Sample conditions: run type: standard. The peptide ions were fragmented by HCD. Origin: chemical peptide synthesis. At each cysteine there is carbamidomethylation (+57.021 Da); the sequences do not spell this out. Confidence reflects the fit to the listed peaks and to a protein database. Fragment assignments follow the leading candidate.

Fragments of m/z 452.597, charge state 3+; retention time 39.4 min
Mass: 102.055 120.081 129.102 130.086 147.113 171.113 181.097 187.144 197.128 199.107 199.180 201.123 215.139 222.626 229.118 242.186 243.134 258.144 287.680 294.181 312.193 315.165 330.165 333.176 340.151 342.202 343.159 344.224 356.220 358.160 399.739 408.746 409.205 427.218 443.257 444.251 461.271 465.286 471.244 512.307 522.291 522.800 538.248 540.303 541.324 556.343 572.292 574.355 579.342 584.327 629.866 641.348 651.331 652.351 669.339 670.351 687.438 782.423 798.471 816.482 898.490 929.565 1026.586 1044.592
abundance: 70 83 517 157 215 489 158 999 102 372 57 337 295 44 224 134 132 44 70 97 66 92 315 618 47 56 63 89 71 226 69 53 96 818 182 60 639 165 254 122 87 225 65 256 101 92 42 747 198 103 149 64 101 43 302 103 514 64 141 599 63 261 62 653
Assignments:
mz,ion
147.113,y1 +K
333.176,y3 +GE
461.271,y4 +K
574.355,y5 +L
287.680,y5++
687.438,y6 +I
344.224,y6++
816.482,y7 +E
408.746,y7++
929.565,y8 +I
465.286,y8++
1044.592,y9 +D
522.800,y9++
579.342,y10++ +I
629.866,y11++ +T
199.107,b2 +PT
312.193,b3 +I
427.218,b4 +D
540.303,b5 +I
669.339,b6 +E
782.423,b7 +I
512.307,b9++ +LK
129.102,y1-H2O
130.086,y1-NH3
258.144,y2-H2O
315.165,y3-H2O
443.257,y4-H2O
222.626,y4-NH3++
556.343,y5-H2O
798.471,y7-H2O
399.739,y7-H2O++
1026.586,y9-H2O
181.097,b2-H2O
294.181,b3-H2O
409.205,b4-H2O
522.291,b5-H2O
651.331,b6-H2O
171.113,a2
641.348,a6
187.144,internal TI-CO
197.128,internal TI-H2O
201.123,internal ID-CO
215.139,internal TI
229.118,internal ID
242.186,internal LK
243.134,internal IE
330.165,internal TID
340.151,internal DIE-H2O
342.202,internal IDI
356.220,internal IEI
358.160,internal DIE
471.244,internal IDIE
102.055,immonium E
Interpretation: PTIDIEILKGEK 0.99
PTMs: none; Molecular formula: C61H106N14O20; Monoisotopic mass: 1354.7708 Da; Order not fixed by the main ion series: G10-E11